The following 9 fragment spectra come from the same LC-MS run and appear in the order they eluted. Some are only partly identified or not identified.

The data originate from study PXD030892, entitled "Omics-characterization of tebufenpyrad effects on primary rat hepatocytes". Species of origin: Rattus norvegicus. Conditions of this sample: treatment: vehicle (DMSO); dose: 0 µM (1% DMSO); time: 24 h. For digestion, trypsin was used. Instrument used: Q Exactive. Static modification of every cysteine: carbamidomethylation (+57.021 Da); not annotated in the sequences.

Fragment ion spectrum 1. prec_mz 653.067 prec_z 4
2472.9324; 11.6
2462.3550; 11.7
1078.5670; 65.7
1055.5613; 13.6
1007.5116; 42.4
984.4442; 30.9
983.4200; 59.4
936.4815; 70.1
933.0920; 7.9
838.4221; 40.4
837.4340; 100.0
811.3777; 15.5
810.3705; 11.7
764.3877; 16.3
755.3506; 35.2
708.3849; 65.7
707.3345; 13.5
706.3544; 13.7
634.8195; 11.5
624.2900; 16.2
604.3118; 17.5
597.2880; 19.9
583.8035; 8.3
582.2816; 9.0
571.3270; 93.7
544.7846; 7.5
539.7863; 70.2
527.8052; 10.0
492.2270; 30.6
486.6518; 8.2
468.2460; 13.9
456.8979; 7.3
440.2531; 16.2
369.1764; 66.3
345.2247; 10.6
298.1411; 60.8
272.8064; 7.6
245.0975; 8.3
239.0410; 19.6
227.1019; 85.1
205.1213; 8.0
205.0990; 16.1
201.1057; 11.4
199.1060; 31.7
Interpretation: KEPFHKVDGQSCLVPMMYQEGK picked at isotope +1
Estimated confidence: toss-up
Fragment ions: {"624.2900": "y5+", "755.3506": "y6+", "983.4200": "y8+", "492.2270": "y8++", "583.8035": "b10++", "707.3345": "b12++", "984.4442": "b17-NH3++"}

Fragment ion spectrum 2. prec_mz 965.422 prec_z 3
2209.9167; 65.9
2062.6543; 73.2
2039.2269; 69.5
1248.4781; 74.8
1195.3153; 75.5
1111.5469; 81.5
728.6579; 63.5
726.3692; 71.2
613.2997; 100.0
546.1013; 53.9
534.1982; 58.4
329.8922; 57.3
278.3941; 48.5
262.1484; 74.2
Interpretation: AEQGHQLFSLGFQDSSDCCLSYTSR picked at isotope +1
Estimated confidence: toss-up
Fragment ions: {"262.1484": "y2+", "613.2997": "y5+", "726.3692": "y6+", "1248.4781": "y10+", "1111.5469": "b10+"}

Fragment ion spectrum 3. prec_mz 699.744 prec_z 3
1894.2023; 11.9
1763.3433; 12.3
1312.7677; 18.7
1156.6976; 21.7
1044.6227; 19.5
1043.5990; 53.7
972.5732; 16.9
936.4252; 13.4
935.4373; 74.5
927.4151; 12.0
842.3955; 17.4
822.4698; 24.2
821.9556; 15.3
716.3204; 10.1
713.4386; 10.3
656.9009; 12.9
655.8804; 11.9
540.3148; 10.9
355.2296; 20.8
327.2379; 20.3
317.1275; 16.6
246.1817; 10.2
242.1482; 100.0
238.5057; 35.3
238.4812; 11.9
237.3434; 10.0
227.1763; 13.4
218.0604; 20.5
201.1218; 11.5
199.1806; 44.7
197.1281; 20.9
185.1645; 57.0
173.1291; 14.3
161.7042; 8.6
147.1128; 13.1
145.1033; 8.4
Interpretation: AAVIVGCIGVIAEVDKAALVK picked at isotope +1
Estimated confidence: near certain
Chemical formula: C94H166N24O27S; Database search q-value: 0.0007; Protein match: Urocanate hydratase (Uroc1, D3ZIC2); Residues the ladder does not order: A1-V3, G6-C7, G9-V10, E13-L19
Fragment ions: {"147.1128": "y1+", "246.1817": "y2+", "972.5732": "y9+", "1043.5990": "y10+", "1156.6976": "y11+", "1312.7677": "y13+", "656.9009": "y13++", "713.4386": "y14++", "821.9556": "y16++", "242.1482": "b3+", "355.2296": "b4+", "327.2379": "a4+", "317.1275": "int VGC"}

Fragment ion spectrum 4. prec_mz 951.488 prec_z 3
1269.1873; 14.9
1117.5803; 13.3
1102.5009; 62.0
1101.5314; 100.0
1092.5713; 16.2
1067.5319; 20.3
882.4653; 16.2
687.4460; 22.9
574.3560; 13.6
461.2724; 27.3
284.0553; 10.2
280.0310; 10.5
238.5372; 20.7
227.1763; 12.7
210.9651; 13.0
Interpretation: MSVSTLVLQEGATEAEISVTSTQWRK picked at isotope +1
Estimated confidence: toss-up
Fragment ions: {"1092.5713": "y9+", "882.4653": "y16++", "1067.5319": "y19++"}

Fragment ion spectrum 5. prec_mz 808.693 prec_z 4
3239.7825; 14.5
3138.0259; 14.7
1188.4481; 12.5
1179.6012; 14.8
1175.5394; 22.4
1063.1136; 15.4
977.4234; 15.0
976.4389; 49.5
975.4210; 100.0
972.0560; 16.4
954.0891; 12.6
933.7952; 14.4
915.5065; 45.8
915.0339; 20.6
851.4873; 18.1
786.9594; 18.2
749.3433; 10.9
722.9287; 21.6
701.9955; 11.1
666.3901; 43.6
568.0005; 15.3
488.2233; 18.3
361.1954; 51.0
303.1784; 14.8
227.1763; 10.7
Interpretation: ILRPKPAPITDEIQQ(deam)QILSLPESWDWR picked at isotope +1
Estimated confidence: likely
Could also be: ILRPKPAPITDEIQQQILSLPESWDWR picked at isotope +2 [long shot]; ILRPKPAPITDEIQQQ(deam)ILSLPESWDWR picked at isotope +1 [long shot]
Protein match: Dipeptidyl peptidase 1 (Ctsc, P80067)
Fragment ions under the best match: {"361.1954": "y2+", "749.3433": "y5+", "975.4210": "y7+", "488.2233": "y7++", "1175.5394": "y9+", "1179.6012": "y19++", "227.1763": "b2+", "666.3901": "b12++", "722.9287": "b13++", "786.9594": "b14++", "851.4873": "b15++", "568.0005": "b15+++", "915.5065": "b16++", "972.0560": "b17++", "1063.1136": "b19-H2O++"}

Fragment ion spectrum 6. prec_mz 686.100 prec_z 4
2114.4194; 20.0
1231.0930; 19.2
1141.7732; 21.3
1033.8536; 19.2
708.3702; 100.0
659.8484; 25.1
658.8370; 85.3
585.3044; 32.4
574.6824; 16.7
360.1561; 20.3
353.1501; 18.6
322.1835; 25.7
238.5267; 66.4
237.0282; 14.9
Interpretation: FFKPAMPFDLMVFVTNPDGSPARR picked at isotope +1
Estimated confidence: toss-up
Fragment ions: {"322.1835": "y6++", "585.3044": "y11++", "658.8370": "y12++", "708.3702": "y13++", "360.1561": "int PFD"}

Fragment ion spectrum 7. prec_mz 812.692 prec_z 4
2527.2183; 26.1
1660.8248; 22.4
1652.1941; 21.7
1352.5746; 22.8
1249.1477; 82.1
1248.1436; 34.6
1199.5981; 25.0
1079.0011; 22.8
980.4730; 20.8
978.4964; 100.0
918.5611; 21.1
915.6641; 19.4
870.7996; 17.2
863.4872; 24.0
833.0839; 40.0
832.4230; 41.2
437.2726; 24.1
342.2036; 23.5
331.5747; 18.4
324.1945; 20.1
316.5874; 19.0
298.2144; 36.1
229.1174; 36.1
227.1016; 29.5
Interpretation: EVLLALLPELSIPAHQNYADWLQEVKEK picked at isotope +1
Estimated confidence: toss-up
Fragment ions: {"978.4964": "y16++", "1199.5981": "y20++", "1248.1436": "y21++", "832.4230": "y21+++", "229.1174": "b2+", "342.2036": "b3+", "324.1945": "b3-H2O+", "437.2726": "b4-H2O+", "227.1016": "int PE", "298.2144": "int LLA"}

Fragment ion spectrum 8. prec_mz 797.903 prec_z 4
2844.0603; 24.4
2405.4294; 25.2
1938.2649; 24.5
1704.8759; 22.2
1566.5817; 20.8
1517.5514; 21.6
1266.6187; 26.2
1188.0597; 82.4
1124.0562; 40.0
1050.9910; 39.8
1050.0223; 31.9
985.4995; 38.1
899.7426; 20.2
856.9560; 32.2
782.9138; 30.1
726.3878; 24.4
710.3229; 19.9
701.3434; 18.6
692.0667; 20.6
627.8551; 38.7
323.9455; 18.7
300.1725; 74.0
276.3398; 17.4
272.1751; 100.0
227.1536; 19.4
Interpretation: WLLATAGVEFEEEFLETREQYEKLQK picked at isotope +2
Estimated confidence: toss-up
Fragment ions: {"726.3878": "y11++", "782.9138": "y12++", "985.4995": "y15++", "1050.0223": "y16++", "1188.0597": "y18++", "300.1725": "b2+", "272.1751": "a2+"}

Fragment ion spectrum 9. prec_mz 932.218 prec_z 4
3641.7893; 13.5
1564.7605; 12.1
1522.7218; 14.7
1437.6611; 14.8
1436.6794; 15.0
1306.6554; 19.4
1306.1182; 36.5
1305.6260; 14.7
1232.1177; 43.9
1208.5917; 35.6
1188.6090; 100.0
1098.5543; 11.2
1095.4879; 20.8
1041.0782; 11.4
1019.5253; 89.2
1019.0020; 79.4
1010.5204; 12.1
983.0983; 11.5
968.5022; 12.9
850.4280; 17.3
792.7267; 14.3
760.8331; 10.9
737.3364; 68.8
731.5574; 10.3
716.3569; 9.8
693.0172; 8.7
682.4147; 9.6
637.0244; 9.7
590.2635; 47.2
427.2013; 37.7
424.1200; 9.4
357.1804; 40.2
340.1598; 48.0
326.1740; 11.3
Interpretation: LVIDQIDNGFFSPNQPDLFKDIINMLFYHDR picked at isotope +1
Estimated confidence: likely
Could also be: LVIDQIDN(deam)GFFSPNQPDLFKDIINMLFYHDR [long shot]
Protein match: Glycogen phosphorylase, liver form (Pygl, P09811)
Fragment ions under the best match: {"427.2013": "y3+", "590.2635": "y4+", "737.3364": "y5+", "850.4280": "y6+", "1095.4879": "y8+", "1208.5917": "y9+", "1436.6794": "y11+", "1019.0020": "y16++", "1188.6090": "y19++", "792.7267": "y19+++", "1232.1177": "y20++", "1305.6260": "y21++", "682.4147": "b6+", "968.5022": "b9+", "1010.5204": "y16-NH3++", "1098.5543": "b10-NH3+", "1306.6554": "b23-H2O++", "340.1598": "int PNQ", "716.3569": "int PDLFKD", "1306.1182": "y21++ isotope"}